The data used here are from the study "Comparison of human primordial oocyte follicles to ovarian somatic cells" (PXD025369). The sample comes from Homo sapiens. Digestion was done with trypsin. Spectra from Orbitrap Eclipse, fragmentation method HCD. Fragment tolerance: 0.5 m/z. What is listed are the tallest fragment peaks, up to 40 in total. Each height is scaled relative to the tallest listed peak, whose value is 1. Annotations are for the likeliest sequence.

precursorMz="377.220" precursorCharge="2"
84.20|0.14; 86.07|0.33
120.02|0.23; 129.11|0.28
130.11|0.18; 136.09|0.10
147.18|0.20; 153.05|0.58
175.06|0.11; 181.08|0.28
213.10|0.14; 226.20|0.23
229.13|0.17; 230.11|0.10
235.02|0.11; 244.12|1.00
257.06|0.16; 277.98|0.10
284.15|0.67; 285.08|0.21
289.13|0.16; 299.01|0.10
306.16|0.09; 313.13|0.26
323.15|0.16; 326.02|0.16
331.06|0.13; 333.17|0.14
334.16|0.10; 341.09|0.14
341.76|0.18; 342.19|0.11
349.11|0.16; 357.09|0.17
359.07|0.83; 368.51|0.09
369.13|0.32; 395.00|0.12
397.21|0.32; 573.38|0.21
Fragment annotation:
* 86.07 = Imm-L/I
* 129.11 = y1-H2O
* 147.18 = y1
* 226.20 = y2-H2O
* 229.13 = b2
* 244.12 = y2
* 323.15 = y3-H2O
* 341.09 = y3
* 368.51 = precursor-H2O^2
* 369.13 = precursor-NH3^2
Interpretation: MPLAPPK (confidence 98%)
Modified residues: none
Chemical formula: C35H60N8O8S
Calculated monoisotopic mass: 752.4255 Da
Explained intensity: 32%
Bonds covered: 4 of 6
Protein: Isoform 12 of Titin (TTN, Q8WZ42-12)
Protein's organism: Homo sapiens
Neutral mass: 752.425 Da
Stretches of unproven order: M1-P2, L3-A4